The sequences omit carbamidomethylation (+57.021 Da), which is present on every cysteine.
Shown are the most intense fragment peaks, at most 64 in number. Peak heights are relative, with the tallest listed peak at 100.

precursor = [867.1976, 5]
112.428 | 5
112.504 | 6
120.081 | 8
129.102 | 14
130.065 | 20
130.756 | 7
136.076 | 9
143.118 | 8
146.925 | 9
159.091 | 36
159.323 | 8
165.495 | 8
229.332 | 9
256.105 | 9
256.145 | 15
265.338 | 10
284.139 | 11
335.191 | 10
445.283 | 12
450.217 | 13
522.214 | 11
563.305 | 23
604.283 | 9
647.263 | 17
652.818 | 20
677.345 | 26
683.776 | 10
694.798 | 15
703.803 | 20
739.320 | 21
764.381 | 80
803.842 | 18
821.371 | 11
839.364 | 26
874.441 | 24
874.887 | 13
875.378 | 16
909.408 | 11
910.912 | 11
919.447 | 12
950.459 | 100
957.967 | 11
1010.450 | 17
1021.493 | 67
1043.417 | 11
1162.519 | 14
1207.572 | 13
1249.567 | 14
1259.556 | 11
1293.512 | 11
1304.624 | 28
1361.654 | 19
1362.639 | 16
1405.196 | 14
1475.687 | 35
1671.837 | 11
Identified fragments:
335.191  y3 +TSK
450.217  y4 +D
563.305  y5 +I
677.345  y6 +N
764.381  y7 +S
950.459  y8 +W
1021.493  y9 +A
1207.572  y10 +W
604.283  y10 2+
1304.624  y11 +P
652.818  y11 2+
1361.654  y12 +G
1475.687  y13 +N
1043.417  b9
522.214  b9 2+
1293.512  b11 +YS
647.263  b11 2+
703.803  b12 2+ +I
739.320  b13 2+ +A
803.842  b14 2+ +E
839.364  b15 2+ +A
874.887  b16 2+ +A
1162.519  b21 2+
129.102  y1-H2O
159.091  y3-H2O 2+
694.798  b12-H2O 2+
256.145  int(PW-CO)
284.139  int(PW)
120.081  immonium F
136.076  immonium Y
Call: NKHM[Oxidation]NADTDYSIAEAAFNKGETAM[Oxidation]TINGPWAWSNIDTSK
Confidence: confident
Other contenders: none in contention
Chemical formula: C186H279N51O65S2
Calculated monoisotopic mass: 4330.9536 Da
Error: -0.4 ppm
Cleavages seen: 19 of 38
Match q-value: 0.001
Protein: Maltose/maltodextrin-binding periplasmic protein (malE, P0AEX9)
Protein positions: 227-265
Species: Escherichia coli

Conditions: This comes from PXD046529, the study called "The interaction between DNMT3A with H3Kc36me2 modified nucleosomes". In terms of species, the sample is from Homo sapiens. The sample: material: recombinant DNMT3A1 (1-427) in complex with H3Kc36me2 nucleosomes; treatment: EDC/sulfo-NHS cross-linking; extract: gel bands above DNMT3A1 1-427, tryptic digest. Enzyme used for proteolysis: trypsin. Note that the instrument was Orbitrap Fusion Lumos.